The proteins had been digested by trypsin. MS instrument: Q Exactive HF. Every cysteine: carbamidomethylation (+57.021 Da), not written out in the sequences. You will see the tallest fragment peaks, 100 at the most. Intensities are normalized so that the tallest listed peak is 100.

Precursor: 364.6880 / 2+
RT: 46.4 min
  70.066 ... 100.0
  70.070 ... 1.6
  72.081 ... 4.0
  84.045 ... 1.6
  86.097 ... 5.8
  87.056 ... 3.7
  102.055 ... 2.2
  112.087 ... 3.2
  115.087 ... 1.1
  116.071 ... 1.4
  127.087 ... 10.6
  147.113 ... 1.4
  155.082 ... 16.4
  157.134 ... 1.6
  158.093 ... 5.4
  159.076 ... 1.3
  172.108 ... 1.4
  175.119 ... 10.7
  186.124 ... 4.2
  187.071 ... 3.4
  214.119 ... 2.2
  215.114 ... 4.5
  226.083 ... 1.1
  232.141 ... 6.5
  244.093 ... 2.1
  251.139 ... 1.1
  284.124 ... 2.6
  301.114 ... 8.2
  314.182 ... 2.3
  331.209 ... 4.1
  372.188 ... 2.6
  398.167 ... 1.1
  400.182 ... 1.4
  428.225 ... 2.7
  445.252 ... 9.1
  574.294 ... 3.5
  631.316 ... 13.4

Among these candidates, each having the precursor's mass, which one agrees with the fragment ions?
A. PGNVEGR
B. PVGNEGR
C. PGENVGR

(C)

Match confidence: confident
Peak identities: y1 +R at 175.119, y2 +G at 232.141, y3 +V at 331.209, y4 +N at 445.252, y5 +E at 574.294, y6 +G at 631.316, b2 +PG at 155.082, b3 +E at 284.124, b4 +N at 398.167, y1-NH3 at 158.093, y2-NH3 at 215.114, y3-NH3 at 314.182, y4-NH3 at 428.225, a2 at 127.087, int(GE-CO) at 159.076, int(NV-CO) at 186.124, int(GE) at 187.071, int(NV) at 214.119, int(EN-H2O) at 226.083, int(EN) at 244.093, int(GEN) at 301.114, int(GENV) at 400.182, immonium P at 70.066, immonium V at 72.081, immonium E-H2O at 84.045, immonium N at 87.056, immonium E at 102.055, immonium R-NH3 at 112.087